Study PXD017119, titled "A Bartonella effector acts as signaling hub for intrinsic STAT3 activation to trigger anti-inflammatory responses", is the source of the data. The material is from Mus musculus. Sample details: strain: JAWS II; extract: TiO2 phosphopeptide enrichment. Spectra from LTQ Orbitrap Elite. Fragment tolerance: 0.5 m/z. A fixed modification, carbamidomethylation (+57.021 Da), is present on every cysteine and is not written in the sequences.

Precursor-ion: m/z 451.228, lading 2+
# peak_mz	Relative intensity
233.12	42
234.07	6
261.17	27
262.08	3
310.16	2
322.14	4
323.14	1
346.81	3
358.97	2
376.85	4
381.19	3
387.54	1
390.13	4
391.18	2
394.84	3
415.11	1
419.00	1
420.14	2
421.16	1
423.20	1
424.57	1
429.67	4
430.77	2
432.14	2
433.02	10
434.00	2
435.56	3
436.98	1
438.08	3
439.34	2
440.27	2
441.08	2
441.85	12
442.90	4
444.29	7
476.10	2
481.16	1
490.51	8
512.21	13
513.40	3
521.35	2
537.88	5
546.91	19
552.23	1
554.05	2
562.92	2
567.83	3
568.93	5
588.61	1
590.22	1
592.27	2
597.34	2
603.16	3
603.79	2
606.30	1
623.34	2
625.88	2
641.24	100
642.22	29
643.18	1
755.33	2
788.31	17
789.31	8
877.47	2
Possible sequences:
1. LFEMAYK | very likely, 90%
Mods: none
Formula: C43H64N8O11S
Calculated mass: 900.4415 Da
Share of listed intensity explained: 61%
Backbone bonds with an ion: 5 of 6
Explained peaks: y5 641.24; a2 233.12; y5 isotope 642.22; b2 261.17; y6 788.31; y4 512.21; y6 isotope 789.31; b3 390.13; y6^2+ 394.84; y4 isotope 513.40; y3 381.19; y2 310.16; y5-H2O 623.34